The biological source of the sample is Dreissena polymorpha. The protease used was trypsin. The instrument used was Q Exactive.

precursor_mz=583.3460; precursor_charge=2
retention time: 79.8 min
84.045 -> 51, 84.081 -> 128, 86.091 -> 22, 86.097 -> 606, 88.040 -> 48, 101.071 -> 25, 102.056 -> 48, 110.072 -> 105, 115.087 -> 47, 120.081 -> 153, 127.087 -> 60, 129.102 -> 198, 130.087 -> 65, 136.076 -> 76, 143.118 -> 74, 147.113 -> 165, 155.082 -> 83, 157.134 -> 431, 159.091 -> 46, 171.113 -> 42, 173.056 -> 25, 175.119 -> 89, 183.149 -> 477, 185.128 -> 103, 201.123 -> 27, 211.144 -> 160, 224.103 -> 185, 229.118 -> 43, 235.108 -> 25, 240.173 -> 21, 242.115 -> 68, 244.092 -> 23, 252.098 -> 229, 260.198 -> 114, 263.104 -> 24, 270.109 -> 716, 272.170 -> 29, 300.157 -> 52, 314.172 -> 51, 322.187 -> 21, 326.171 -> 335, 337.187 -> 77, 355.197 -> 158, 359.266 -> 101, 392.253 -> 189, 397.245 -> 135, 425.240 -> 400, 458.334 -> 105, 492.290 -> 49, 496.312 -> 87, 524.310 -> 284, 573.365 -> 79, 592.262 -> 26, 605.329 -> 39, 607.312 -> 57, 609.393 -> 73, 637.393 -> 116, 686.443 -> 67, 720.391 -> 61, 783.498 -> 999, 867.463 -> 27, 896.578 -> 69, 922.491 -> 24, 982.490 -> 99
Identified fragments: [(84.081, "K-17 immonium"), (86.097, "L/I immonium"), (88.040, "a1"), (127.087, "internal-GP-28"), (129.102, "y1-18"), (130.087, "y1-17"), (147.113, "y1"), (155.082, "internal-GP"), (173.056, "b2"), (183.149, "internal-PL-28"), (201.123, "internal-LD-28"), (211.144, "internal-PL"), (229.118, "internal-LD"), (242.115, "a3"), (252.098, "b3-18"), (260.198, "y2"), (270.109, "b3"), (314.172, "internal-DVV"), (326.171, "internal-PLD"), (359.266, "y3"), (392.253, "y7^2+"), (425.240, "internal-PLDV"), (458.334, "y4"), (524.310, "internal-PLDVV"), (573.365, "y5"), (637.393, "internal-PLDVVL"), (686.443, "y6"), (783.498, "y7"), (896.578, "y8")]
Likeliest peptide: DGPLPLDVVLK
Match confidence: high
Next best: none found
PTMs: none
Calculated monoisotopic mass: 1164.6754 Da
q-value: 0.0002
Protein match: Cyclin-G-associated kinase (DPMN_056752, A0A9D4CT46)
Protein positions: 135-145
Order taken from the database: D1-G2